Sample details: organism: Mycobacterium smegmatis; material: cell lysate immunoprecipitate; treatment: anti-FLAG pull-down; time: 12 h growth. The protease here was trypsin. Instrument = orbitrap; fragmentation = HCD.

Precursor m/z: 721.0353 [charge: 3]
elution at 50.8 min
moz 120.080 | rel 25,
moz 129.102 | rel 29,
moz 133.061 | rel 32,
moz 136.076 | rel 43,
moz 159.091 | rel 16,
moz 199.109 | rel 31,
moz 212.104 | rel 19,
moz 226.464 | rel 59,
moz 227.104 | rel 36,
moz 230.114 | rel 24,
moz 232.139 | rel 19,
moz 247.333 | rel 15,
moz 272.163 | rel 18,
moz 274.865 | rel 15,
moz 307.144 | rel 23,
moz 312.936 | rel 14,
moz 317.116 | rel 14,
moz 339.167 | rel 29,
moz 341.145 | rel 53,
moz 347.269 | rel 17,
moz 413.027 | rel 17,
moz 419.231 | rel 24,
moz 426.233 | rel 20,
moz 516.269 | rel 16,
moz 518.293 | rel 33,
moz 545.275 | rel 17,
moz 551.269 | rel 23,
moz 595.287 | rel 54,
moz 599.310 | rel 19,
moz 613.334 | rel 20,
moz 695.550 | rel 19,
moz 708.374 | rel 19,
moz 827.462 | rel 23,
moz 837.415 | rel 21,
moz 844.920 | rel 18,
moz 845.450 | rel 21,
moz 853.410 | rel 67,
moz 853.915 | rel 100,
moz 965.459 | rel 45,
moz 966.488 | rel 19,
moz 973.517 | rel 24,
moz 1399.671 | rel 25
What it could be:
  FTAVVPVPNDGVGAEITFN[Deamidated]GR (prob. 0.85)
Precursor error: -0.5 ppm; Bond coverage: 7 of 20; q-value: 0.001
Peaks accounted for:
120.080 F immonium
232.139 y2
272.163 int(TAV)
419.231 b4
518.293 b5
595.287 y5
708.374 y6
837.415 y7
965.459 y9